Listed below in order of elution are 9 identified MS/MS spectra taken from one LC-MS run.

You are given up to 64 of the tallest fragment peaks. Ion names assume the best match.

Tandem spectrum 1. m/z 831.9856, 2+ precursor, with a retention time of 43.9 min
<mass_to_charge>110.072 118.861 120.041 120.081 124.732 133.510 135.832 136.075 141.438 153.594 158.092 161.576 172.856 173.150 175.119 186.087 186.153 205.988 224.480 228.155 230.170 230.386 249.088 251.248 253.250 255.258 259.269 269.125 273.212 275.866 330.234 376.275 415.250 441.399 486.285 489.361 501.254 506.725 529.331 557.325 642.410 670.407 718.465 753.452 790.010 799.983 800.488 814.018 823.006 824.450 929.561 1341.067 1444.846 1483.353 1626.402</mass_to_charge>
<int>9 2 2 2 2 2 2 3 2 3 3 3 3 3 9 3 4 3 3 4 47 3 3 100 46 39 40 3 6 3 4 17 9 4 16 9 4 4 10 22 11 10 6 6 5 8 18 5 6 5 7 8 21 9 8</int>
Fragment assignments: 230.170 [tag ion]; 557.325 [b5]; 376.275 [y1]; 486.285 [b4]; 642.410 [a6]; 670.407 [b6]; 529.331 [a5]; 415.250 [b3]; 489.361 [y2]; 799.983 [prec-64(2+)]; 929.561 [y7-64]; 718.465 [y5]
Top hit: (+229.16)-GGAAAIM(+15.99)QSAALK(+229.16)
Certainty: 90%
Also possible: n/a
Protein: SMP domain-containing protein (KIW84_063984, A0A9D5A5J4)

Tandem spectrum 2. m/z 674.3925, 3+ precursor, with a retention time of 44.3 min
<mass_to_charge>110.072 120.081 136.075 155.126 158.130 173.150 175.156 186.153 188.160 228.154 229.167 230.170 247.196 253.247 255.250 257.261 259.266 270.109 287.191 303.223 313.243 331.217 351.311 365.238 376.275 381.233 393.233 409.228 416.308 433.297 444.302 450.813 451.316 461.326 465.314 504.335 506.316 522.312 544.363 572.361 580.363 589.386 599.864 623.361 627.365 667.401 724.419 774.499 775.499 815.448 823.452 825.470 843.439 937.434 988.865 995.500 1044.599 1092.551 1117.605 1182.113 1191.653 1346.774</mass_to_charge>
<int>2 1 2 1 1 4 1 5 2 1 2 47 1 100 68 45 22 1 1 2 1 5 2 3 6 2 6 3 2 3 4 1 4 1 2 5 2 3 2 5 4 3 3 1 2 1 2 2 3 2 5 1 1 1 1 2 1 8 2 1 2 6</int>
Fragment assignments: 230.170 [tag ion]; 1092.551 [y9]; 376.275 [y1]; 331.217 [b1]; 823.452 [y6]; 572.361 [b3]; 444.302 [b2]; 580.363 [y3]; 433.297 [y2]; 599.864 [b7(2+)]; 544.363 [a3]; 465.314 [b4(2+)]; 303.223 [a1]; 416.308 [a2]; 995.500 [y8]; 120.081 [F immonium]
Top hit: (+229.16)-TLQK(+229.16)PGDGGEFGK(+229.16)
Certainty: 90%
Also possible: n/a
Protein: Aconitate hydratase (KIW84_024425, A0A9D4YK54)

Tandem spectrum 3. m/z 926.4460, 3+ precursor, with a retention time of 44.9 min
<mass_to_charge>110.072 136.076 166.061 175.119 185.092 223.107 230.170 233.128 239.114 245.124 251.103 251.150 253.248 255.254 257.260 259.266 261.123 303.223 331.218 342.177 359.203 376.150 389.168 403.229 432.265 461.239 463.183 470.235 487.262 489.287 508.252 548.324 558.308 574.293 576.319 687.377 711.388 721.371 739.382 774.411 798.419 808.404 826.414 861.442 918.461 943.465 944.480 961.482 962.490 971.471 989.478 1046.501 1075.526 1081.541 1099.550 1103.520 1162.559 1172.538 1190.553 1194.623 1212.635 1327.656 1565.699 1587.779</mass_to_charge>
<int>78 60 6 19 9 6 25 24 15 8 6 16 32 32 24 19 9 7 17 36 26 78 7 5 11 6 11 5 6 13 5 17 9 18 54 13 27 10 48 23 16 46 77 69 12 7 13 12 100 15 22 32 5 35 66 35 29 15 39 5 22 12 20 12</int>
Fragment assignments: 962.490 [y9]; 110.072 [H immonium]; 376.150 [int PYD]; 826.414 [b6]; 861.442 [y8]; 1099.550 [y10]; 136.076 [Y immonium]; 576.319 [b4]; 739.382 [b5]; 808.404 [b6-18]; 1190.553 [b10]; 342.177 [y3-17]; 1103.520 [b9]; 1081.541 [y10-18]; 1046.501 [b8]; 1162.559 [a10]; 711.388 [a5]; 359.203 [y3]; 230.170 [tag ion]; 233.128 [int PY-28]; 774.411 [y7]; 1212.635 [y11]; 989.478 [b7]; 1565.699 [b13]; 175.119 [y1]; 574.293 [y5]; 331.218 [b1]; 548.324 [a4]; 798.419 [a6]; 251.150 [int IH]; 239.114 [int HT]; 1172.538 [b10-18]; 971.471 [b7-18]; 489.287 [b3]; 687.377 [y6]; 944.480 [y9-18]; 1327.656 [y12]; 961.482 [a7]; 1587.779 [y14]; 463.183 [int SPYD]; 432.265 [b2]; 721.371 [b5-18]; 185.092 [int SP]; 261.123 [int PY]; 558.308 [b4-18]; 245.124 [y2-17]; 303.223 [a1]; 251.103 [int SY]; 223.107 [int SY-28]; 487.262 [y4]; 1194.623 [y11-18]; 1075.526 [a9]; 470.235 [y4-17]
Top hit: (+229.16)-TTGSYSYGGSPYDIHTSSLSQPSR
Certainty: 99%
Also possible: n/a
Protein: Oleosin (KIW84_050867, A0A9D4WKG4)

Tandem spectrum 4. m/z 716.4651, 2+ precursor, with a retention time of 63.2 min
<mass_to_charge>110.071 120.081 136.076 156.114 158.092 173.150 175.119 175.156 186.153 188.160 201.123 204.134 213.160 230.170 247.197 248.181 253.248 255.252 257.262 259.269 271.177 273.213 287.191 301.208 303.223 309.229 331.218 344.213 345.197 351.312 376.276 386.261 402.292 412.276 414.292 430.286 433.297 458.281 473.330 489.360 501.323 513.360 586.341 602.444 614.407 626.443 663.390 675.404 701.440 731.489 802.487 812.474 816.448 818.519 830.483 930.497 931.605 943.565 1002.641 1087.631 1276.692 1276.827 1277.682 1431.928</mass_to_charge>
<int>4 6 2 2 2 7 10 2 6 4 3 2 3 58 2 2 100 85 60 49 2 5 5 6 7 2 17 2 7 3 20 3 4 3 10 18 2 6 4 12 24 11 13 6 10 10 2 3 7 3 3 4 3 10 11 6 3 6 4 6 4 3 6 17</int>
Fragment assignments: 230.170 [tag ion]; 501.323 [b3]; 376.276 [y1]; 430.286 [b2]; 331.218 [b1]; 1431.928 [prec]; 489.360 [y2]; 830.483 [b6]; 818.519 [y5]; 614.407 [b4]; 701.440 [b5]; 303.223 [a1]; 943.565 [b7]; 602.444 [y3]; 473.330 [a3]; 1002.641 [y7]; 812.474 [b6-18]; 402.292 [a2]; 412.276 [b2-18]; 802.487 [a6]; 731.489 [y4]; 931.605 [y6]
Top hit: (+229.16)-TVAISEILK(+229.16)
Certainty: 99%
Also possible: n/a
Protein: DNA/RNA-binding protein Alba-like domain-containing protein (KIW84_034529, A0A9D4XZP3)

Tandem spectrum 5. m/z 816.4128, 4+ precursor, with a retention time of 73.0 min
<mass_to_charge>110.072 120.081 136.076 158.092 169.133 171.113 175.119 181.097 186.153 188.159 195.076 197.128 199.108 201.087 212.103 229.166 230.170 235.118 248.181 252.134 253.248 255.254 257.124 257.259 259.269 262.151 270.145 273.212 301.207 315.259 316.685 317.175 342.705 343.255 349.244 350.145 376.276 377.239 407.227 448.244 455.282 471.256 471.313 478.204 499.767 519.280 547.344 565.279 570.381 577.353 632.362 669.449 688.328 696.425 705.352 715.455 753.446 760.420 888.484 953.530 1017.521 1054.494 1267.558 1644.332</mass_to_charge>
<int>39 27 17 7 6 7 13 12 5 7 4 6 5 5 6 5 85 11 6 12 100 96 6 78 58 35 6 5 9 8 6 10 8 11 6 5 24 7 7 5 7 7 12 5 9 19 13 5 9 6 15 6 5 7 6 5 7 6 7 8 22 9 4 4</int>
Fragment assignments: 230.170 [tag ion]; 110.072 [H immonium]; 262.151 [y2]; 120.081 [F immonium]; 1017.521 [b8]; 519.280 [b3]; 136.076 [Y immonium]; 632.362 [b4]; 175.119 [y1]; 252.134 [int PTA-18]; 301.207 [b1]; 1054.494 [y9]; 953.530 [b8-64]; 753.446 [b6-64]; 696.425 [b5-64]; 455.282 [b3-64]; 888.484 [b7]; 158.092 [y1-17]; 270.145 [int PTA]; 705.352 [y6]; 257.124 [int QGA]; 760.420 [b5]; 350.145 [int PHD]; 448.244 [b2]; 688.328 [y6-17]; 273.212 [a1]; 478.204 [int PHDQ]
Top hit: (+229.16)-AM(+15.99)ALQGAEILFYPTAIGSEPHDQSIDSR
Certainty: 90%
Also possible: n/a

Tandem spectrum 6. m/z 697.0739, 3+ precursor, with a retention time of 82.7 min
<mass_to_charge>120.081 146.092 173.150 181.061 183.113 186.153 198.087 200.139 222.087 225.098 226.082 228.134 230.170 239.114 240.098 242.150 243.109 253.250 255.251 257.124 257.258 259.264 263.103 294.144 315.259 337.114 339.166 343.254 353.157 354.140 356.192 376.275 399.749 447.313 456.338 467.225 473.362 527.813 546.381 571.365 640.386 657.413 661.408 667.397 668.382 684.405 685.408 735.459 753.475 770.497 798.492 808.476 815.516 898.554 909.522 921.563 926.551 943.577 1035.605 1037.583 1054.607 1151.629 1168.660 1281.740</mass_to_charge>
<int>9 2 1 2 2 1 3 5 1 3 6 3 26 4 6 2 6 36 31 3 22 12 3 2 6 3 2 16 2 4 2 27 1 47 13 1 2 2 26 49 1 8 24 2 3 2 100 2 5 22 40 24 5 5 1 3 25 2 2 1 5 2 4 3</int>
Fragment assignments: 685.408 [b4]; 571.365 [b3]; 447.313 [y2]; 798.492 [b5]; 376.275 [y1]; 546.381 [y3]; 230.170 [tag ion]; 926.551 [b6]; 661.408 [y4]; 808.476 [y5]; 770.497 [a5]; 343.254 [b1]; 456.338 [b2]; 120.081 [F immonium]; 657.413 [a4]; 315.259 [a1]; 243.109 [int QN]; 200.139 [int NI-28]; 1054.607 [b7]; 898.554 [a6]; 1168.660 [b8]; 1281.740 [b9]; 921.563 [y6]; 668.382 [b4-17]; 257.124 [int QQ]; 263.103 [int FD]; 228.134 [int NI]; 356.192 [int NIQ]; 1151.629 [b8-17]; 1035.605 [y7]; 242.150 [int IQ]; 667.397 [b4-18]; 1037.583 [b7-17]; 909.522 [b6-17]
Top hit: (+229.16)-LLDNIQQNLFDVAK(+229.16)
Certainty: 99%
Also possible: n/a
Protein: proline--tRNA ligase (KIW84_030807, A0A9D4XU55)

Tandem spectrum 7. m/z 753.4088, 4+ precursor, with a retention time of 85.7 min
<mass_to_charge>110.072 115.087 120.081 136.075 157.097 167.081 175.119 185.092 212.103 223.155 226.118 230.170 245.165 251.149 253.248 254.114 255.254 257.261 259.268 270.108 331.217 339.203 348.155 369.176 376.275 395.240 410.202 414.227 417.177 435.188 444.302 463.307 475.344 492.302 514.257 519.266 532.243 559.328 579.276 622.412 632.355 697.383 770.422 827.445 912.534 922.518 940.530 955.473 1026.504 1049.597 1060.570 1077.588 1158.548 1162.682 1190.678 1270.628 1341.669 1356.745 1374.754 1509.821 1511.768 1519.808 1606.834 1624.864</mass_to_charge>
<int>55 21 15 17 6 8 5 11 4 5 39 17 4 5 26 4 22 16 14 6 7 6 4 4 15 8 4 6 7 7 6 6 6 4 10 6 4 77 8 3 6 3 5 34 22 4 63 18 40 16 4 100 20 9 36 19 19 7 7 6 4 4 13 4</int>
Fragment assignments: 110.072 [H immonium]; 1026.504 [b8]; 1341.669 [b11]; 1270.628 [b10]; 955.473 [b7]; 136.075 [Y immonium]; 230.170 [tag ion]; 376.275 [y1]; 120.081 [F immonium]; 579.276 [b9(2+)]; 435.188 [int GTEF]; 475.344 [y2]; 770.422 [y13-17(2+)]; 1511.768 [b13]; 622.412 [y3]; 697.383 [b5]
Top hit: (+229.16)-SATAHEEAMLAIGALAYATGTEFVK(+229.16)
Certainty: 90%
Also possible: n/a
Protein: Importin subunit beta-1 (KIW84_070679, A0A9D4ZUS0)

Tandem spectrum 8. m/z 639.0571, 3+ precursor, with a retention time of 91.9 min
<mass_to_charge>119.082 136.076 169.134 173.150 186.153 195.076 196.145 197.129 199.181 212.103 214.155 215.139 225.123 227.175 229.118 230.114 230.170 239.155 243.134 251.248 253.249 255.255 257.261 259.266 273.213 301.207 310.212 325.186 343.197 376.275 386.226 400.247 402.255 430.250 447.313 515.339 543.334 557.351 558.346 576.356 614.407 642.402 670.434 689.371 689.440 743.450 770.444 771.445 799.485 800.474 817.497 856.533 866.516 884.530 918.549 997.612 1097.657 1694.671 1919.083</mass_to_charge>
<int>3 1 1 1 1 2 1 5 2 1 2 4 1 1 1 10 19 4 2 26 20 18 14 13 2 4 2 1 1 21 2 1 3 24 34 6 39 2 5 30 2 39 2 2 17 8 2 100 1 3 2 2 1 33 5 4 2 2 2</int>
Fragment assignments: 771.445 [b5]; 642.402 [b4]; 543.334 [b3]; 447.313 [y2]; 884.530 [b6]; 576.356 [y3]; 430.250 [b2]; 376.275 [y1]; 230.170 [tag ion]; 689.440 [y4]; 230.114 [int TQ]; 743.450 [a5]; 515.339 [a3]; 197.129 [int IT-18]; 918.549 [y6]; 558.346 [y3-18]; 997.612 [b7]; 215.139 [int IT]; 301.207 [b1]; 800.474 [y5-17]; 402.255 [a2]; 273.213 [a1]; 614.407 [a4]; 199.181 [int LI-28]; 856.533 [a6]; 817.497 [y5]; 243.134 [int EI]; 343.197 [int ITQ]; 229.118 [int VE]; 866.516 [b6-18]; 212.103 [int TQ-18]; 400.247 [y5-18(2+)]; 225.123 [int EI-18]; 799.485 [y5-18]; 325.186 [int ITQ-18]; 227.175 [int LI]
Top hit: (+229.16)-AEIVELITQLEAK(+229.16)
Certainty: 99%
Also possible: n/a

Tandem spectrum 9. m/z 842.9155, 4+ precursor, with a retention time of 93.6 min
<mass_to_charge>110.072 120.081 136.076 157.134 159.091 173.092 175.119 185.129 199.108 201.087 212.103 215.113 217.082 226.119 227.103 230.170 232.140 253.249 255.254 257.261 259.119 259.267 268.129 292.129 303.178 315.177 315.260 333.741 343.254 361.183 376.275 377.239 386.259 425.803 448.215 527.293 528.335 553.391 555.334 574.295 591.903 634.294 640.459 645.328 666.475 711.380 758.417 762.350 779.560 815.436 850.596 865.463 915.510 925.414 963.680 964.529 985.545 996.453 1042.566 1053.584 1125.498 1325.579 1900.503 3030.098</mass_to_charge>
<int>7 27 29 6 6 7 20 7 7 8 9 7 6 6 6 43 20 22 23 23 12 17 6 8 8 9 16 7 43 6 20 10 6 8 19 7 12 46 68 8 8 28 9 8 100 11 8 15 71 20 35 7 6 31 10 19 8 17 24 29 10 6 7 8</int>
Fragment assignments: 666.475 [b4]; 779.560 [b5]; 553.391 [b3]; 230.170 [tag ion]; 343.254 [b1]; 850.596 [b6]; 925.414 [y7]; 136.076 [Y immonium]; 634.294 [y5]; 232.140 [y2]; 175.119 [y1]; 448.215 [y4]; 996.453 [y8]; 315.260 [a1]; 762.350 [y6]; 1125.498 [y9]; 963.680 [b7]; 212.103 [int NP]; 201.087 [int AE]; 292.129 [int YQ]; 199.108 [int PT]; 215.113 [y2-17]; 173.092 [int TA]; 185.129 [int LA]; 217.082 [int SE]; 159.091 [W immonium]; 157.134 [int LA-28]; 361.183 [y3]; 1325.579 [y11]
Top hit: [+229.1629]-IPLILALSNPTSQSEC[+45.9877]TAEEAYQWSEGR
Certainty: 90%
Also possible: n/a
Protein: Malic enzyme (KIW84_070459, A0A9D4ZTM9)

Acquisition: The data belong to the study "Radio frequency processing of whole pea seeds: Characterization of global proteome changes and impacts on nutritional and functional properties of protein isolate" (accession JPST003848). Source organism: Lathyrus oleraceus subsp. oleraceus. Sample details: material: seed protein isolate. The digesting enzyme was trypsin. Which instrument? Q Exactive.